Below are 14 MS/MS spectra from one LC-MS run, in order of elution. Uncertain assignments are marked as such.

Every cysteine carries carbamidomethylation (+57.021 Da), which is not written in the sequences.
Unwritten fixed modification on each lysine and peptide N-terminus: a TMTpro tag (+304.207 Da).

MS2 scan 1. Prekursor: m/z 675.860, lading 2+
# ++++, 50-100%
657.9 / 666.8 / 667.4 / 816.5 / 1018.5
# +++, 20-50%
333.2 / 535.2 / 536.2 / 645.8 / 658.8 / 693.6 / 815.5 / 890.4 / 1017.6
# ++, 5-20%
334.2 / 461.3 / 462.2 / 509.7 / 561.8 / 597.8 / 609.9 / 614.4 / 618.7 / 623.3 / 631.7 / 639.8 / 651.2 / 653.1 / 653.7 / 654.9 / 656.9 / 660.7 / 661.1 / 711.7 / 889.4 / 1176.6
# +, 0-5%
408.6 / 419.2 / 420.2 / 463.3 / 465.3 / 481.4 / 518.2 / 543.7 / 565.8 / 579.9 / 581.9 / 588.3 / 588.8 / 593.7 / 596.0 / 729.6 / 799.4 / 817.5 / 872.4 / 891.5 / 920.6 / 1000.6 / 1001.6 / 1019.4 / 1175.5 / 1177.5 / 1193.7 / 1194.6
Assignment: RPAADSDSAR with an M+1 precursor
ID confidence: 0.30
Close rivals: something unlisted (prob. 0.70)
Explained peaks: 333.2 is y3, 461.3 is b1, 462.2 is b1 M+1, 518.2 is y5-17, 535.2 is y5, 815.5 is b5, 872.4 is y9-17, 889.4 is y9, 1000.6 is b7-17, 1017.6 is b7, 1175.5 is b9

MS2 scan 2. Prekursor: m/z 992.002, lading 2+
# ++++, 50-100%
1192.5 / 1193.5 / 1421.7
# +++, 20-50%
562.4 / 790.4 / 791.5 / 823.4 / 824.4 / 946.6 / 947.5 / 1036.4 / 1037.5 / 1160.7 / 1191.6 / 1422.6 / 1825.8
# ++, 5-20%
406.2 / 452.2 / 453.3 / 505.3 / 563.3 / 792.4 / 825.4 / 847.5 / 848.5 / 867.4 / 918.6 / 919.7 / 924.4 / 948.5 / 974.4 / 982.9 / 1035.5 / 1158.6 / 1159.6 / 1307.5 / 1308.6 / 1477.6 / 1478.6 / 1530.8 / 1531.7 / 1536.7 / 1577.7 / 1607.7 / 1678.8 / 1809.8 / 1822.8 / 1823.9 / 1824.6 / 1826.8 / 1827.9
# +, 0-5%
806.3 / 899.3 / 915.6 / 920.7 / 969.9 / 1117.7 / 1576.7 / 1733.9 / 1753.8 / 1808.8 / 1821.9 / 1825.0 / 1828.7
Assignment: TVGLDGVPDQQ(deam)DNYR with an M+1 precursor
ID confidence: 0.45
Close rivals: TVGLDGVPDQ(deam)QDNYR with an M+1 precursor (prob. 0.35); TVGLDGVPDQQDNYR with an M+2 precursor (prob. 0.10); something unlisted (prob. 0.10)
The 1 Da shift has two readings: isotope or deamidation.
Explained peaks (top candidate): 406.2 is b1, 452.2 is y3, 505.3 is b2, 562.4 is b3, 563.3 is b3 M+1, 790.4 is b5, 806.3 is y6-18, 824.4 is y6, 825.4 is y6 M+1, 847.5 is b6, 918.6 is a7, 946.6 is b7, 1036.4 is y8, 1037.5 is y8 M+1, 1158.6 is b9, 1192.5 is y10, 1307.5 is y11, 1477.6 is y13, 1530.8 is b12, 1576.7 is y14

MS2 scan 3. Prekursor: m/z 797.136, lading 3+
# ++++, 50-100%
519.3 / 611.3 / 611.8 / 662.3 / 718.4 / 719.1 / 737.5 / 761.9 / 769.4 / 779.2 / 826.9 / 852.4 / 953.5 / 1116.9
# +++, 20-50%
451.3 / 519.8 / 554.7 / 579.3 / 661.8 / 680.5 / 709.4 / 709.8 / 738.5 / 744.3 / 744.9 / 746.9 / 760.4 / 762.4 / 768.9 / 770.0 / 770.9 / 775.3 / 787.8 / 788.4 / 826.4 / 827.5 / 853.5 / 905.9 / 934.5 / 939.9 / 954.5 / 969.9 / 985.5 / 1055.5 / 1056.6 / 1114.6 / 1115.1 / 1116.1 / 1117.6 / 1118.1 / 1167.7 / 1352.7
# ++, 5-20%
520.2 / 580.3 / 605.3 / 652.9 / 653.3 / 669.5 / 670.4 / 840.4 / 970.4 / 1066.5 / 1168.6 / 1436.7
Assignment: KNADAITLTDGTGAK with an M+1 precursor
ID confidence: 0.99
Close rivals: none in contention
Cleavages seen: 10 of 14
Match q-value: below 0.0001
Residues whose order the peaks leave open: K1-D4, D10-G11
Explained peaks: 451.3 is y1, 519.3 is b4^2+, 554.7 is b5^2+, 579.3 is y3, 580.3 is y3 M+1, 611.3 is b6^2+, 652.9 is b7-18^2+, 661.8 is b7^2+, 680.5 is y4, 709.4 is a1 or b8-18^2+, 718.4 is b8^2+, 737.5 is y5 or b1, 768.9 is b9^2+, 826.4 is y14^2+ or b10^2+, 852.4 is y6, 853.5 is y6 M+1, 905.9 is b12^2+, 934.5 is b13^2+, 953.5 is y7, 954.5 is y7 M+1, 969.9 is b14^2+, 1066.5 is y8, 1167.7 is y9, 1168.6 is y9 M+1

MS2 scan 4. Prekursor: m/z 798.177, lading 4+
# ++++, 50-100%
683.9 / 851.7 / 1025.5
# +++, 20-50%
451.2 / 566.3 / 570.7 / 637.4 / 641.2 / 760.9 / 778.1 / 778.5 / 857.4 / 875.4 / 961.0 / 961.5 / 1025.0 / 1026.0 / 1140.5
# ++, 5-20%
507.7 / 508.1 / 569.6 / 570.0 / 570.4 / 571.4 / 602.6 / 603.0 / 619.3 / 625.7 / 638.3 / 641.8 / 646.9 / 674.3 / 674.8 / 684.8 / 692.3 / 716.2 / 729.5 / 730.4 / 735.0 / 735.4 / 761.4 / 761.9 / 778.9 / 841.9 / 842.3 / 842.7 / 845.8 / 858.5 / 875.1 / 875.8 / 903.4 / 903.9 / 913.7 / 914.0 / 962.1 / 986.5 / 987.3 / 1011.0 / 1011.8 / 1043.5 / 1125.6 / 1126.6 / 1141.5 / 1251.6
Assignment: KYPGTEVHWVDQPGEGYADK with an M+1 precursor
ID confidence: 0.99
Close rivals: none in contention
Cleavages seen: 8 of 19
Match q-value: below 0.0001
Residues whose order the peaks leave open: K1-H8, W9-D11, G16-Y17, D19-K20
Explained peaks: 451.2 is y1 or b2^2+, 566.3 is y2, 570.7 is y8^2+, 619.3 is y3-18, 637.4 is y3, 638.3 is y3 M+1, 641.2 is b11^3+, 716.2 is b13^3+, 760.9 is b8^2+, 778.1 is b15^3+, 851.7 is b17^3+, 857.4 is y5, 858.5 is y5 M+1, 875.4 is b18^3+, 903.9 is y13^2+ or b10^2+, 961.5 is b11^2+, 986.5 is y6, 1025.0 is b12^2+, 1043.5 is y7, 1140.5 is y8, 1141.5 is y8 M+1, 1251.6 is y9-17

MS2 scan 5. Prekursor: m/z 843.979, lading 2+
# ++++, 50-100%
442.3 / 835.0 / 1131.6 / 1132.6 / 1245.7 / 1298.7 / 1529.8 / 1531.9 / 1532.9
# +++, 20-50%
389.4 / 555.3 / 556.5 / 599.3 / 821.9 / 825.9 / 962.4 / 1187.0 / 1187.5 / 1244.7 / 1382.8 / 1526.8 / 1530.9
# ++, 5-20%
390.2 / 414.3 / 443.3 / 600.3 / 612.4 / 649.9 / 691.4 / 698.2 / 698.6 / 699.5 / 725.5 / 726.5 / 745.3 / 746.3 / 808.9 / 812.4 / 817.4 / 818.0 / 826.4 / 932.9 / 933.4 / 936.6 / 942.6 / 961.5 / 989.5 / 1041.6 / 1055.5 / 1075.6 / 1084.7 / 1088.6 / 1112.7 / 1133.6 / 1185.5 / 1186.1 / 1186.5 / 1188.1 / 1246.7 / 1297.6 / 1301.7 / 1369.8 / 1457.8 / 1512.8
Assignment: HIGLSEVAADTIR with an M+1 precursor
ID confidence: 0.95
Close rivals: none in contention
Cleavages seen: 7 of 12
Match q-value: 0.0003
Residues whose order the peaks leave open: V7-D10, T11-R13
Explained peaks: 389.4 is y3, 414.3 is a1, 442.3 is b1, 443.3 is b1 M+1, 555.3 is b2, 612.4 is b3, 725.5 is b4, 745.3 is y7, 812.4 is b5, 961.5 is y9, 1131.6 is y11, 1244.7 is y12, 1297.6 is b10

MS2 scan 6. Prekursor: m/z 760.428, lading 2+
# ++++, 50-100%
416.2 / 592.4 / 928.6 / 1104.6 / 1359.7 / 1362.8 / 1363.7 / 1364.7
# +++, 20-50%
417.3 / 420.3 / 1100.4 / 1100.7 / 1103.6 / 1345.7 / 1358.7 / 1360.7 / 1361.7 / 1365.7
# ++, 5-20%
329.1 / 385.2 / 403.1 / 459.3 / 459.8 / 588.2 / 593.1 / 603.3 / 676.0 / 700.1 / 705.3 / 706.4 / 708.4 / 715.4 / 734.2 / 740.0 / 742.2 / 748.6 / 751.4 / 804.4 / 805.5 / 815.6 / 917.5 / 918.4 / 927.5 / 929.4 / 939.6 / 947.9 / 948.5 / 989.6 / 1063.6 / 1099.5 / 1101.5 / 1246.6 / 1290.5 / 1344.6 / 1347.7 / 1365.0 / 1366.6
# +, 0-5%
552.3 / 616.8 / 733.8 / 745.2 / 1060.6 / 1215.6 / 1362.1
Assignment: DGDLVIADAAVR with an M+1 precursor
ID confidence: 0.99
Close rivals: none in contention
Cleavages seen: 7 of 11
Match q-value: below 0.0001
Residues whose order the peaks leave open: G2-D3, A7-D8, A9-V11
Explained peaks: 416.2 is y4, 420.3 is b1, 459.3 is b2-18, 592.4 is b3, 705.3 is b4, 715.4 is y7, 804.4 is b5, 917.5 is b6, 927.5 is y9, 1099.5 is y11, 1103.6 is b8, 1344.6 is b11

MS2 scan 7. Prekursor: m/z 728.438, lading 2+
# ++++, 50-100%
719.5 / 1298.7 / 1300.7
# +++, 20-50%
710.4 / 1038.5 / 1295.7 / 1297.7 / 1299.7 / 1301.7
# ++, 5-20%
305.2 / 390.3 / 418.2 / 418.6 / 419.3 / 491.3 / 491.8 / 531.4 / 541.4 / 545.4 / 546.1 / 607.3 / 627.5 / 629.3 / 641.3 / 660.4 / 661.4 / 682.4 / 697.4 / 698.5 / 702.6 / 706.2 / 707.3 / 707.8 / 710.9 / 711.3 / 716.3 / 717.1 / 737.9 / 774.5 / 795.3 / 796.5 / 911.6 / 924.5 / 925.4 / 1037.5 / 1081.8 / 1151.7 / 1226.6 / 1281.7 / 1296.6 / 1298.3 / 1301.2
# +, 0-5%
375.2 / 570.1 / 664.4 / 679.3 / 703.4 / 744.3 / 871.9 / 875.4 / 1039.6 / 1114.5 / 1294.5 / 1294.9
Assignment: LIELHAVAER with an M+1 precursor
ID confidence: 0.99
Close rivals: none in contention
Cleavages seen: 8 of 9
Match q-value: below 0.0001
Residues whose order the peaks leave open: E9-R10
Explained peaks: 375.2 is y3, 390.3 is a1, 418.2 is b1, 491.3 is b6^2+, 531.4 is b2, 545.4 is y5, 660.4 is b3, 664.4 is y6-18, 682.4 is y6, 795.3 is y7, 924.5 is y8, 1037.5 is y9, 1151.7 is b8

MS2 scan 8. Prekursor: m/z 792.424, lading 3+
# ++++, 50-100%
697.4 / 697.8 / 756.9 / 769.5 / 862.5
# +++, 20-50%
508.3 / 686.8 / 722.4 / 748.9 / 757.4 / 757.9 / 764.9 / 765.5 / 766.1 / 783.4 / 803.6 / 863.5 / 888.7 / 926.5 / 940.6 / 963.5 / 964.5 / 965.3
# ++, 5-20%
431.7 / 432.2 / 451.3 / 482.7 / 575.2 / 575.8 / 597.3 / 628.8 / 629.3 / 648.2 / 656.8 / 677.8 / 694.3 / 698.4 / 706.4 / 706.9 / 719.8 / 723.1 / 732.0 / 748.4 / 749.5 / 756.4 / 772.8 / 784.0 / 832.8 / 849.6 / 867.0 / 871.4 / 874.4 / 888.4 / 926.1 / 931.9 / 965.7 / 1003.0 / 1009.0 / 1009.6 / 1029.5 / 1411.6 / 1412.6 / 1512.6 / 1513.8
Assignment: NSSMVTTWTVTPAGEGK with an M+1 precursor
ID confidence: 0.90
Close rivals: none in contention
Cleavages seen: 7 of 16
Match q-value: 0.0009
Residues whose order the peaks leave open: N1-T9, G14-E15
Explained peaks: 431.7 is y6^2+, 451.3 is y1, 508.3 is y2, 575.2 is b3-18, 597.3 is b8-18^2+, 656.8 is b9^2+, 694.3 is y4, 697.4 is b10-18^2+, 706.4 is b10^2+ or b4-18, 756.9 is b11^2+, 765.5 is y5, 862.5 is y6, 863.5 is y6 M+1, 963.5 is y7, 964.5 is y7 M+1, 1411.6 is b10, 1512.6 is b11, 1513.8 is b11 M+1

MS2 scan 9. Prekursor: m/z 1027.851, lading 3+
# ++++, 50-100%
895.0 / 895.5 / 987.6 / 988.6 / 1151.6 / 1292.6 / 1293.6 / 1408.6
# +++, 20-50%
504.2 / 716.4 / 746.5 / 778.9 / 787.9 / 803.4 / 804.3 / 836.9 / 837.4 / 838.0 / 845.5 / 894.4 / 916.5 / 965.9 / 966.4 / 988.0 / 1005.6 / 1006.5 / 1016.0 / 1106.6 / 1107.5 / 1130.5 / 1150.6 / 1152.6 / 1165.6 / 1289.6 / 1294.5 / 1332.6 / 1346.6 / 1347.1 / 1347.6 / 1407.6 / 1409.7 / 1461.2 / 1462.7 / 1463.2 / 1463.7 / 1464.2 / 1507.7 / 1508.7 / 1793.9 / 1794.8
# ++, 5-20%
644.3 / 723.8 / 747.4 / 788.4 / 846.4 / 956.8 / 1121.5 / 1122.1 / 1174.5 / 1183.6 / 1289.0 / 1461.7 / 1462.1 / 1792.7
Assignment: IAEQVAAYHGTQ(deam)VDWTTTSPDDLTR with an M+1 precursor
ID confidence: 0.50
Close rivals: IAEQVAAYHGTQVDWTTTSPDDLTR with an M+2 precursor (prob. 0.40)
The 1 Da shift has two readings: isotope or deamidation.
Explained peaks (top candidate): 504.2 is y4, 644.3 is b9^2+ or y17^3+, 716.4 is y6, 746.5 is b4, 778.9 is b12-18^2+ or y21^3+, 787.9 is b12^2+, 803.4 is y7, 837.4 is b13^2+, 845.5 is b5, 895.0 is b14^2+, 916.5 is b6, 965.9 is y17^2+, 987.6 is b7, 988.0 is b15^2+, 1005.6 is y9, 1106.6 is y10, 1150.6 is b8, 1183.6 is b19^2+, 1289.6 is b21^2+, 1292.6 is y11, 1347.1 is b22^2+, 1407.6 is y12, 1793.9 is y16, 1794.8 is y16 M+1

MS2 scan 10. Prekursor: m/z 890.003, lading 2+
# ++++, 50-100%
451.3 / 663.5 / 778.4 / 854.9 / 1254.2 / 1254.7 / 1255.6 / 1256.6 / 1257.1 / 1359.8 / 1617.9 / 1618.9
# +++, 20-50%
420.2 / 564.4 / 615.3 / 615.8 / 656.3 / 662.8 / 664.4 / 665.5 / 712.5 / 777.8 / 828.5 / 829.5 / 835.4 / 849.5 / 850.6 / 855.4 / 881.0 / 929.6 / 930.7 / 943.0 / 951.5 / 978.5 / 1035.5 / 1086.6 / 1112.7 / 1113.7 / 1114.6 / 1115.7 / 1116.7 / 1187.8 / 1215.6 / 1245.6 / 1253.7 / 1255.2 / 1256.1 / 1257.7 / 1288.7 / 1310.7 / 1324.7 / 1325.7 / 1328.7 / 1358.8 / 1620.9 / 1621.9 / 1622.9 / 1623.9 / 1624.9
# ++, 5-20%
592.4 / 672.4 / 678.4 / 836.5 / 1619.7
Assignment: DATAWTYTLK with an M+1 precursor
ID confidence: 0.90
Close rivals: none in contention
Cleavages seen: 7 of 9
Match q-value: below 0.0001
Residues whose order the peaks leave open: A2-T3, T8-L9
Explained peaks: 420.2 is b1, 451.3 is y1, 564.4 is y2 or a3, 592.4 is b3, 663.5 is b4, 664.4 is b4 M+1, 665.5 is y3, 828.5 is y4, 849.5 is b5, 850.6 is b5 M+1, 929.6 is y5, 1113.7 is b7, 1114.6 is b7 M+1, 1115.7 is y6, 1358.8 is y9

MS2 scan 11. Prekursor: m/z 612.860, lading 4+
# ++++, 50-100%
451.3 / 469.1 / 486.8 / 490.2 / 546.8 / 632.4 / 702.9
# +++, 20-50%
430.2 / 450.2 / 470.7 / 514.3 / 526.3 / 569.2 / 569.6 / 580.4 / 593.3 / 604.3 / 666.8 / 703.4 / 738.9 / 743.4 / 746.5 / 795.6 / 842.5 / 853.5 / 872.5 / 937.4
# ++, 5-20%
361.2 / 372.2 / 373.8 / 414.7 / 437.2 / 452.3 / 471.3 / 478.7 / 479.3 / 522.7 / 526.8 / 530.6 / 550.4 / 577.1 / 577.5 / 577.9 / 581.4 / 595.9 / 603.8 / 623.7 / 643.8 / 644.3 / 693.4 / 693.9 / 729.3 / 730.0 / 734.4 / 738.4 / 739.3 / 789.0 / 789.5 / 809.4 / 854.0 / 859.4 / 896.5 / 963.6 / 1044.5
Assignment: AALDAIIKN(deam)GEYEK
ID confidence: 0.95
Close rivals: none in contention
Cleavages seen: 8 of 13
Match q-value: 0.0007
Residues whose order the peaks leave open: A1-A5, N9-G10
Explained peaks: 372.2 is y3^2+, 451.3 is y1, 452.3 is y1 M+1, 486.8 is b7^2+, 522.7 is y6^2+, 580.4 is y2, 581.4 is y2 M+1, 702.9 is b8^2+, 738.9 is y7^2+, 743.4 is y3, 746.5 is b5, 789.0 is b10^2+, 795.6 is y8^2+, 853.5 is b11^2+, 872.5 is y4, 1044.5 is y6

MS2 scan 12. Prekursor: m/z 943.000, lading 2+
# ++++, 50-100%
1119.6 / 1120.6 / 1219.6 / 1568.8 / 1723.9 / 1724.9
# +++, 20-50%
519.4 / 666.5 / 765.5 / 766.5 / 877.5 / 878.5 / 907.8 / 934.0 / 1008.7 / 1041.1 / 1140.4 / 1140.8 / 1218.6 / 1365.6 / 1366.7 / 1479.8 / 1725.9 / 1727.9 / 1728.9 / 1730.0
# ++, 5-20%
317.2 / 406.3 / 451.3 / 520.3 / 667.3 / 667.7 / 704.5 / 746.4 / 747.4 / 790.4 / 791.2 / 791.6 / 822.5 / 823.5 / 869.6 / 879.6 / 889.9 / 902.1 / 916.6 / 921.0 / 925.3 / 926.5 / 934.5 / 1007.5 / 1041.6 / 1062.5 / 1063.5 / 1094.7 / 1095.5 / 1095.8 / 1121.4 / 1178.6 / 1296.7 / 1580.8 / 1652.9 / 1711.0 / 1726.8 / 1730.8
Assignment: TLFVGGQ(deam)SPFNDAAR
ID confidence: 0.45
Close rivals: TLFVGGQSPFN(deam)DAAR (prob. 0.30); TLFVGGQSPFNDAAR with an M+1 precursor (prob. 0.15)
The 1 Da shift has two readings: isotope or deamidation.
Explained peaks (top candidate): 317.2 is y3, 406.3 is b1, 519.4 is b2, 520.3 is b2 M+1, 666.5 is b3, 667.3 is b3 M+1, 765.5 is b4, 790.4 is y7, 822.5 is b5, 877.5 is y8, 879.6 is b6, 934.0 is parent-18^2+, 1008.7 is b7, 1063.5 is y10, 1120.6 is y11, 1121.4 is y11 M+1, 1219.6 is y12, 1366.7 is y13, 1479.8 is y14, 1568.8 is b12, 1711.0 is b14

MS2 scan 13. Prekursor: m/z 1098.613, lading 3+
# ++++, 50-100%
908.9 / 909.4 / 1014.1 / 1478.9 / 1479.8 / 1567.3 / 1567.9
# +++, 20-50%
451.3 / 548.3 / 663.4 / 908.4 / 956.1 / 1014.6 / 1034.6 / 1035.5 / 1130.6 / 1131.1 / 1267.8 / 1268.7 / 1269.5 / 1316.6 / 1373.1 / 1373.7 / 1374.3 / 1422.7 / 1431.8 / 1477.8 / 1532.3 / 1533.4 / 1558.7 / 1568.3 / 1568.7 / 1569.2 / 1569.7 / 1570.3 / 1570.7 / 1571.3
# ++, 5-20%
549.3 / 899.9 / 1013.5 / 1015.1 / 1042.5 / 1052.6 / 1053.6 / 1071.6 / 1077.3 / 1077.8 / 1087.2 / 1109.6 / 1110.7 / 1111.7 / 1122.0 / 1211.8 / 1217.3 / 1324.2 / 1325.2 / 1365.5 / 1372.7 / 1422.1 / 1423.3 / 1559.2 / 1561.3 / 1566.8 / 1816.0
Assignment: QDVNTGDFTTKPIGTGPYELVK with an M+1 precursor
ID confidence: 0.65
Close rivals: QDVN(deam)TGDFTTKPIGTGPYELVK (prob. 0.30)
The 1 Da shift has two readings: isotope or deamidation.
Explained peaks (top candidate): 451.3 is y1, 548.3 is b2, 663.4 is y3, 908.9 is b11^2+, 956.1 is y12^2+, 1013.5 is b13^2+, 1034.6 is b7, 1042.5 is b14^2+, 1052.6 is y6, 1109.6 is y7, 1110.7 is y7 M+1, 1130.6 is y15^2+, 1267.8 is y9, 1324.2 is y19^2+, 1372.7 is b20^2+, 1373.7 is y20^2+, 1422.1 is b21^2+ or y21-18^2+, 1477.8 is y11, 1816.0 is b11

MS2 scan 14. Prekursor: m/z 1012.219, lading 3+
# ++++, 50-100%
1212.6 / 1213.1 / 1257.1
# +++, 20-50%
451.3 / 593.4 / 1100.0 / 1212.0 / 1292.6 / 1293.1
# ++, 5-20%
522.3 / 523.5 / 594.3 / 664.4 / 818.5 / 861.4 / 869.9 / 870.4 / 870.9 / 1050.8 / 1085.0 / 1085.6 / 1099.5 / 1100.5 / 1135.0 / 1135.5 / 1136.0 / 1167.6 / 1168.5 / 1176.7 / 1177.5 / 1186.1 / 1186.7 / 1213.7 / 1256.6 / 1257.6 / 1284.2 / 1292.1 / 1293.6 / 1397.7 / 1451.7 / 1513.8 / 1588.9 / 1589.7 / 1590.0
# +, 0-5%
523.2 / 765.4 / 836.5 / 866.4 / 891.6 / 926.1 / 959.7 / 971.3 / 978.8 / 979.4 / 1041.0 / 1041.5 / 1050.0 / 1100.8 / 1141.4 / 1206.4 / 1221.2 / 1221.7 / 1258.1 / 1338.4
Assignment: DLINTPPNDLDPEAFAAVATAAAK with an M+1 precursor
ID confidence: 0.80
Close rivals: DLINTPPN(deam)DLDPEAFAAVATAAAK (prob. 0.05); something unlisted (prob. 0.15)
The 1 Da shift has two readings: isotope or deamidation.
Explained peaks (top candidate): 451.3 is y1, 522.3 is y2, 523.2 is y2 M+1, 593.4 is y3, 594.3 is y3 M+1, 664.4 is y4, 765.4 is y5, 818.5 is y6-18, 836.5 is y6, 861.4 is b5, 870.4 is b13^2+, 1041.0 is b17-18^2+, 1050.0 is b17^2+, 1100.0 is b18^2+, 1135.5 is b19^2+, 1176.7 is b20-18^2+, 1212.6 is b21-18^2+, 1221.2 is b21^2+, 1257.1 is b22^2+, 1292.6 is b23^2+, 1397.7 is b10

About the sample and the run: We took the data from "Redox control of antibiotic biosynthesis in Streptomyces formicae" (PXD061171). Sample origin: Streptomyces formicae. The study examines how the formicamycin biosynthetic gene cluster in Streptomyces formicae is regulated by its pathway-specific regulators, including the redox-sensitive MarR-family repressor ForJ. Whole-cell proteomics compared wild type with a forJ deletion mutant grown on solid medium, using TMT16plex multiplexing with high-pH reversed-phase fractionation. Proteolysis: trypsin. Acquired on Orbitrap Eclipse with CID. Expect fragment mass errors of up to 0.5 m/z.